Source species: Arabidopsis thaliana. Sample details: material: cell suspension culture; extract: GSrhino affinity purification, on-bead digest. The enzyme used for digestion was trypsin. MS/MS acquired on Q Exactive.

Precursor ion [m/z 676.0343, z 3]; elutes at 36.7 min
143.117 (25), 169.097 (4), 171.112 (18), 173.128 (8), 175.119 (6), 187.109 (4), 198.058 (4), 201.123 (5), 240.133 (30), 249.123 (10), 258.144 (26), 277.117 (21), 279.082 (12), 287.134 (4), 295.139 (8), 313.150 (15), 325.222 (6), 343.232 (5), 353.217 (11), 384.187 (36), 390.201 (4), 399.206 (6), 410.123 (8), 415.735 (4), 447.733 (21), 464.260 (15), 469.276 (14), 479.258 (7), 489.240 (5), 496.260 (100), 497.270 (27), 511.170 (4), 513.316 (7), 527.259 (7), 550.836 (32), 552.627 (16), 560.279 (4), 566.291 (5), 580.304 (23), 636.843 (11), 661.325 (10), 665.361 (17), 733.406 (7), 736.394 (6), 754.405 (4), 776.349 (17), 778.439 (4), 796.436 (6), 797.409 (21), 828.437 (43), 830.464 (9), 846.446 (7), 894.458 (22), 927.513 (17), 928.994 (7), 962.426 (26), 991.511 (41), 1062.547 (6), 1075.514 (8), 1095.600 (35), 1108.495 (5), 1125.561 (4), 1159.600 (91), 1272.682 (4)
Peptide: AVSLPSQALPAPPPGHM(+15.99)AIR (98%)
Mods: oxidation on M17
Elemental formula: C90H148N26O25S
Calculated monoisotopic mass: 2025.0830 Da
Explained intensity: 74%
Bond coverage: 11 of 19
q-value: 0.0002
Peak assignments:
a2	143.12
internal PA	169.10
b2	171.11
internal SL-CO	173.13
y1	175.12
internal VS	187.11
internal SL	201.12
b3-H2O	240.13
b3	258.14
internal SQA	287.13
internal PSQ-H2O	295.14
internal PSQ	313.15
b4-H2O	353.22
internal PSQA	384.19
y7++	399.21
y8-CH4SO++	415.74
y8++	447.73
y9-CH4SO++	464.26
y9++	496.26
internal PSQAL	497.27
y11++	580.30
y12++	636.84
b7-H2O	665.36
y7-CH4SO	733.41
y14++	736.39
b8	754.41
y16-CH4SO++	796.44
y7	797.41
y16++	828.44
y8-CH4SO	830.46
y8	894.46
y9-CH4SO	927.51
y9	991.51
y10	1062.55
y11-CH4SO	1095.60
y11	1159.60
y12	1272.68